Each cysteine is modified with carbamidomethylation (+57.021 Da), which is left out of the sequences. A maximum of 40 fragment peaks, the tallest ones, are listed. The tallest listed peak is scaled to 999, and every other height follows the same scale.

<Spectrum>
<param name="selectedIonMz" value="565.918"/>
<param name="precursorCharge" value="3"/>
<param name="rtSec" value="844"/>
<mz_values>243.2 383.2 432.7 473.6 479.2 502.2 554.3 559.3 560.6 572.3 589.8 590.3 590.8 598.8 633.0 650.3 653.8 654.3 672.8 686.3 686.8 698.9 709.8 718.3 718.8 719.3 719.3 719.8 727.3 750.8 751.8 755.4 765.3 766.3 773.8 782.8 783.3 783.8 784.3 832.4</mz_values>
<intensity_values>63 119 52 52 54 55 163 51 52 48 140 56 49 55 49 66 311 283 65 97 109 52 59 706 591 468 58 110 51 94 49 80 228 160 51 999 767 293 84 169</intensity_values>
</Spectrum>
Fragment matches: {"832.4": "y7", "650.3": "b5", "765.3": "b6", "383.2": "b6++", "432.7": "b7++", "554.3": "b9++", "589.8": "b10++", "653.8": "b11++", "718.3": "b12++", "782.8": "b13++", "243.2": "y2-H2O", "572.3": "y5-NH3", "727.3": "y6-H2O"}
Proposed peptide: M[+15.9949]RECGDVSRAQEEL
Confidence: 99%
Mods: oxidation on M1
Formula: C65H110N22O27S2
Intensity explained: 44%

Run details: Taxon: Homo sapiens. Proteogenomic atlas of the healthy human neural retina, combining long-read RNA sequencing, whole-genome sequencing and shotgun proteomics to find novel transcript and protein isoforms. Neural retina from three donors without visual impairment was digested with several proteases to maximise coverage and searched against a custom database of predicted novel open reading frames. Protein cleavage by chymotrypsin. Instrument = timsTOF Pro 2. MS2 resolution: low (0.5 m/z tolerance).